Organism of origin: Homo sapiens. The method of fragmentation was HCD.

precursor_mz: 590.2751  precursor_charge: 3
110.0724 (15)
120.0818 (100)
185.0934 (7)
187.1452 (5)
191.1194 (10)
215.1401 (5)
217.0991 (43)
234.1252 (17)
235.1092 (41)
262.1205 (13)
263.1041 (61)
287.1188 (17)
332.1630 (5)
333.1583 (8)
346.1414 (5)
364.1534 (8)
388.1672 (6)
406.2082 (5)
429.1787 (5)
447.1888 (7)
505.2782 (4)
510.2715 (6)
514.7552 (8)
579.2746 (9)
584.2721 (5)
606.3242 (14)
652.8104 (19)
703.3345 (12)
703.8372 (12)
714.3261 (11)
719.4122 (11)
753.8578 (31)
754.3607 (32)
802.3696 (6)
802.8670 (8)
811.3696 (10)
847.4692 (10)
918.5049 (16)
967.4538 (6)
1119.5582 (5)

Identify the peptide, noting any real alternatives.
FDTTFESARPTQTHM
Estimated confidence: 99%

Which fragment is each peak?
{"287.1188": "y2", "388.1672": "y3", "714.3261": "y6", "514.7552": "y9^2", "579.2746": "y10^2", "652.8104": "y11^2", "703.3345": "y12^2", "753.8578": "y13^2", "811.3696": "y14^2", "263.1041": "b2", "364.1534": "b3", "802.3696": "y14-18^2", "346.1414": "b3-18", "447.1888": "b4-18", "235.1092": "a2", "584.2721": "prec-18^3", "110.0724": "immonium H", "120.0818": "immonium F", "703.8372": "y12^2+i", "754.3607": "y13^2+i", "802.8670": "y14-18^2+i"}

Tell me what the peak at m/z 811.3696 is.
The signal at m/z 811.3696 is annotated y14^2: the last 14 residues (DTTFESARPTQTHM), charge 2+.

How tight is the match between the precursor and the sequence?
Since the calculated m/z is 590.2702, the error works out to +8.4 ppm.

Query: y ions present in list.
y2, y3, y6, y9, y10, y11, y12, y13 and y14.

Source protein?
NAD-dependent protein deacylase sirtuin-6 (SIRT6, Q8N6T7), residues 82 to 96.